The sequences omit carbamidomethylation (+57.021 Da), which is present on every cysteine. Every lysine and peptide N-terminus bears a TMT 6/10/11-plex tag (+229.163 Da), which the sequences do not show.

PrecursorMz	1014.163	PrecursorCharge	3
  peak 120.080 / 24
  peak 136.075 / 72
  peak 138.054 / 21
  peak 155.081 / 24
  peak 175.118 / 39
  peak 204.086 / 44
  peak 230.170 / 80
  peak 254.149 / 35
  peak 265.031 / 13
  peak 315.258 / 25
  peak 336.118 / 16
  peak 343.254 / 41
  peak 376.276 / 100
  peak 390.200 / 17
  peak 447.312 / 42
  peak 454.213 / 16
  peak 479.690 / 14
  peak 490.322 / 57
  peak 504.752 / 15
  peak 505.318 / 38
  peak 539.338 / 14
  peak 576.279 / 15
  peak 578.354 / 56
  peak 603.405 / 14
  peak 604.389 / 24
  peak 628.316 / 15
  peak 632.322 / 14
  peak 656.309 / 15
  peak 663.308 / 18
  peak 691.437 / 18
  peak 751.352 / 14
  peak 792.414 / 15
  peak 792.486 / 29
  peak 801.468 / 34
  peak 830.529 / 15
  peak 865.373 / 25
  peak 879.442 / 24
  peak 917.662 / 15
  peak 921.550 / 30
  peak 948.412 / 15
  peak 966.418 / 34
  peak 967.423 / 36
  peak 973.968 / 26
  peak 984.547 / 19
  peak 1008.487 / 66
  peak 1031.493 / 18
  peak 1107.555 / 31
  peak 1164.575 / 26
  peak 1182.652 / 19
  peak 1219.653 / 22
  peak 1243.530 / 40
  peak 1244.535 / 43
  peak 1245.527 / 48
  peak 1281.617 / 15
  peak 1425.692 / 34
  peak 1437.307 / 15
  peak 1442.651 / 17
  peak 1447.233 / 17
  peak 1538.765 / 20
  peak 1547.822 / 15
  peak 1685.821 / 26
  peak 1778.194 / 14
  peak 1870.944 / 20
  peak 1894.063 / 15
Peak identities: 120.080 immonium F, 136.075 immonium Y, 230.170 cleaved tag, 315.258 a1, 336.118 internal GYD, 343.254 b1, 376.276 y1, 505.318 y2, 604.389 y3, 792.414 b5, 801.468 y5-CH4SO, 879.442 b6, 1008.487 b7, 1107.555 b8, 1164.575 b9, 1219.653 y9-CH4SO
Leading candidate: IM(+15.99)QSSSEVGYDAMLGDFVNM(+15.99)VEK, 55% or IM(+15.99)QSSSEVGYDAM(+15.99)LGDFVNMVEK, 30%
The peaks do not settle the modification site.
Organism: Felis catus

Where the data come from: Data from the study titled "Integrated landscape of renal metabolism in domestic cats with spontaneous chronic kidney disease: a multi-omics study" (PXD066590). The sample comes from Felis catus. The sample: material: kidney cortex. The enzyme used for digestion was trypsin. MS used: Orbitrap Fusion Lumos.